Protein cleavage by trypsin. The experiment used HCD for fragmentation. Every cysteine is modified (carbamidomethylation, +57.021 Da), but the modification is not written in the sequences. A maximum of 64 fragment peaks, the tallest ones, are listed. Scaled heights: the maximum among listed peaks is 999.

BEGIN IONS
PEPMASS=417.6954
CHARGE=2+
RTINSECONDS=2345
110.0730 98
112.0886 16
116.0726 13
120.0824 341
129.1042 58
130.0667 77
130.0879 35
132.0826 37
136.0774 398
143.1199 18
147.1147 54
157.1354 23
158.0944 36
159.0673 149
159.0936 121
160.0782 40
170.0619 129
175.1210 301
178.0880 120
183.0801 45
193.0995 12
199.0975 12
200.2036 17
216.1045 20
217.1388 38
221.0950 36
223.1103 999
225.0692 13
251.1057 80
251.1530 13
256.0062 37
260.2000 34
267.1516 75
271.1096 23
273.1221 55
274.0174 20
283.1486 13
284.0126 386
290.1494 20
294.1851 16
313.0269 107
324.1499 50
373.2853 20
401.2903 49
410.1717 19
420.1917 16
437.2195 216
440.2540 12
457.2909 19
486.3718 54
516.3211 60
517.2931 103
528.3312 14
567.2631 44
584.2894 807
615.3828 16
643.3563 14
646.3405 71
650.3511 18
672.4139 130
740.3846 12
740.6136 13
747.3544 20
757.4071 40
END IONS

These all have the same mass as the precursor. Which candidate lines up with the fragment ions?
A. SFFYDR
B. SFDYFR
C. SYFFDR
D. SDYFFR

C

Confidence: 0.98
Labelled peaks: 175.1210 y1 +R, 290.1494 y2 +D, 437.2195 y3 +F, 584.2894 y4 +F, 747.3544 y5 +Y, 251.1057 b2 +SY, 158.0944 y1-NH3, 273.1221 y2-NH3, 420.1917 y3-NH3, 567.2631 y4-NH3, 223.1103 a2, 112.0886 imm(R-NH3), 120.0824 imm(F), 136.0774 imm(Y)